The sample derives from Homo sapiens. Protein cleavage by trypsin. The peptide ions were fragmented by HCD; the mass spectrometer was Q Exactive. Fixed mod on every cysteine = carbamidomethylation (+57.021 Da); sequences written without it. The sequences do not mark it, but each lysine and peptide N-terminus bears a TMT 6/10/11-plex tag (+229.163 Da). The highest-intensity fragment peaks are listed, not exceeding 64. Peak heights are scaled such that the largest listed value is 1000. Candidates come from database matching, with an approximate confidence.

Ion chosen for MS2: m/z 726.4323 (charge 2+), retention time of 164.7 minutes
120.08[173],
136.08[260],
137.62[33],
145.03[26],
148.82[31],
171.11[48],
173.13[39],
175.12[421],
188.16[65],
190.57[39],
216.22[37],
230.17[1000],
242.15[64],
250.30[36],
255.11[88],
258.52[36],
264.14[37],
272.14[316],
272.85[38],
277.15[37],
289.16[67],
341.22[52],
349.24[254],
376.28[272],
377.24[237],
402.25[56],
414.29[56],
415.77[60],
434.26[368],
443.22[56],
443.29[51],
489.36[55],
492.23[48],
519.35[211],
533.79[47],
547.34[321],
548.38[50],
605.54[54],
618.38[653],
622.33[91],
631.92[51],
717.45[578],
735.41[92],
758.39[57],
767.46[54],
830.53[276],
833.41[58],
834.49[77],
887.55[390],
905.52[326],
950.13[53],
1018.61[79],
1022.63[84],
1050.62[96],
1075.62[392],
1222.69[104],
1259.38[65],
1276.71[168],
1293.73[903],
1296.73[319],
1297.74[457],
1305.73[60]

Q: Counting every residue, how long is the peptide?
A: 11 residues in total.

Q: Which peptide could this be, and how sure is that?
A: FGIAVLGYLNR 99%

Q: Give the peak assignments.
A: 175.12 [y1], 289.16 [y2], 402.25 [y3], 622.33 [y5], 735.41 [y6], 834.49 [y7], 905.52 [y8], 1018.61 [y9], 1075.62 [y10], 377.24 [b1], 434.26 [b2], 547.34 [b3], 618.38 [b4], 717.45 [b5], 830.53 [b6], 887.55 [b7], 1050.62 [b8], 272.14 [y2-NH3], 349.24 [a1], 519.35 [a3], 1022.63 [a8], 171.11 [int(GI)], 242.15 [int(GIA)], 277.15 [int(YL)], 341.22 [int(GIAV)], 120.08 [F immonium], 136.08 [Y immonium], 230.17 [tag ion]

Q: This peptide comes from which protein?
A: Integrin alpha-2 (ITGA2, P17301), residues 307 to 317.

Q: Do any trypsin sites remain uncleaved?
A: None present.